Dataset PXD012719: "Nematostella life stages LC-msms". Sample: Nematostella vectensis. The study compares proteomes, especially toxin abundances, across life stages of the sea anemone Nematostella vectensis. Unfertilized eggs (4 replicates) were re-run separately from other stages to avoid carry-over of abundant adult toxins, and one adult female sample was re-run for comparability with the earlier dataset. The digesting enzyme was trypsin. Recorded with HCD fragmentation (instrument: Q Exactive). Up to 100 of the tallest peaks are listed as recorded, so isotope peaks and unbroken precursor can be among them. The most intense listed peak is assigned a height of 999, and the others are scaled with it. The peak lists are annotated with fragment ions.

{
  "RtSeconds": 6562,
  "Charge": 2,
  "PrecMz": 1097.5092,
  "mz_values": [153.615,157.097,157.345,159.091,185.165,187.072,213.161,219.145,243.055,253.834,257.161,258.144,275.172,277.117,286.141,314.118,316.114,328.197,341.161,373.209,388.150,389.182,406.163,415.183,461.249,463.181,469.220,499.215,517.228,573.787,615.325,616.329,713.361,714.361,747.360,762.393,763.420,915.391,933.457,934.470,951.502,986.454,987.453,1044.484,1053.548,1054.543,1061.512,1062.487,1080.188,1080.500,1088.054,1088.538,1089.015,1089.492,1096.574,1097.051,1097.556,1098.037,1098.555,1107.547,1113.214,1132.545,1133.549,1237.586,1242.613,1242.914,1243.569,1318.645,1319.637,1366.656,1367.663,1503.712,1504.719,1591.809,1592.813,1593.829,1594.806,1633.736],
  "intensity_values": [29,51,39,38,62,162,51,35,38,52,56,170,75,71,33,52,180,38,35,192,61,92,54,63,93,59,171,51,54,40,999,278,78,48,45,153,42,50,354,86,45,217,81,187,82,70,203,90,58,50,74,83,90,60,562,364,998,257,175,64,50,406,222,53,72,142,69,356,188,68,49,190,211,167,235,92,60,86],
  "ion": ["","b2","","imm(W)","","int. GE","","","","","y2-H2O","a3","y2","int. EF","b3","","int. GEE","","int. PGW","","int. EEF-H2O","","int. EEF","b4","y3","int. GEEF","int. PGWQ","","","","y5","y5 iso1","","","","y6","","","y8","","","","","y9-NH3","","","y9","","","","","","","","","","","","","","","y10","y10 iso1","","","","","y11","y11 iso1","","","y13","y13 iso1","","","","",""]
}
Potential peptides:
1. VGEEFEGQWAQGNFPGWQK | 90%
Monoisotopic mass: 2192.9916 Da
Error: +5.6 ppm
Intensity explained: 47%
Backbone bonds with an ion: 12 of 18
Protein match: Splicing factor 3A subunit 3 (NEMVEDRAFT_v1g142815, A7T279)